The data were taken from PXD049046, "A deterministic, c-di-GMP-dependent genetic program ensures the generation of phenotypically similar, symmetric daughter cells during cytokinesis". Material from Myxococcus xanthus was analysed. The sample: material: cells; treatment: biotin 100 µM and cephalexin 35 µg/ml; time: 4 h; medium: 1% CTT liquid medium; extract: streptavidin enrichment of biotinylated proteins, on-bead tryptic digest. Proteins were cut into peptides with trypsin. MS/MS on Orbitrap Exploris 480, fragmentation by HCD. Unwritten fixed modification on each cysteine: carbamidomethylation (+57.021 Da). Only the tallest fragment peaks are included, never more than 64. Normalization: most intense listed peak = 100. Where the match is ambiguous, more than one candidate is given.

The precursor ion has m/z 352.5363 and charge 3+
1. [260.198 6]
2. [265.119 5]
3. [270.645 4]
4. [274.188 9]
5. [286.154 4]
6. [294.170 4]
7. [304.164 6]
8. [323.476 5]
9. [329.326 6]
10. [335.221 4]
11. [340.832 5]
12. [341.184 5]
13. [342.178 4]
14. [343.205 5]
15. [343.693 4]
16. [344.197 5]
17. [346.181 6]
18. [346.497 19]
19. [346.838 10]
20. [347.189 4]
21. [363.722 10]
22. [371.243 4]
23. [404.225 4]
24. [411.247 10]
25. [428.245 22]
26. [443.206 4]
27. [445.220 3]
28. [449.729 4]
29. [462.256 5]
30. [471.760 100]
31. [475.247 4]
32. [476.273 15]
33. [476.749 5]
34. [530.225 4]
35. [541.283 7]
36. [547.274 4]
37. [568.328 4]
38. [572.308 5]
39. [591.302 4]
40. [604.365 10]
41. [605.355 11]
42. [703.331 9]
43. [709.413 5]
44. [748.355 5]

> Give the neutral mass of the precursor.
With 1.00728 as the proton mass, (m/z − 1.00728) × 3 = 1054.587 Da.

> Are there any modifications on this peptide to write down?
Modifications to report: none.

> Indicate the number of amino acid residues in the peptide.
A total of 9 residues.

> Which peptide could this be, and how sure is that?
1) LSEAQRPVR | 0.98

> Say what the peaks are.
[(274.188, "y2"), (363.722, "y6(2+)"), (371.243, "y3"), (428.245, "y7(2+)"), (471.760, "y8(2+)"), (709.413, "y6-NH3")]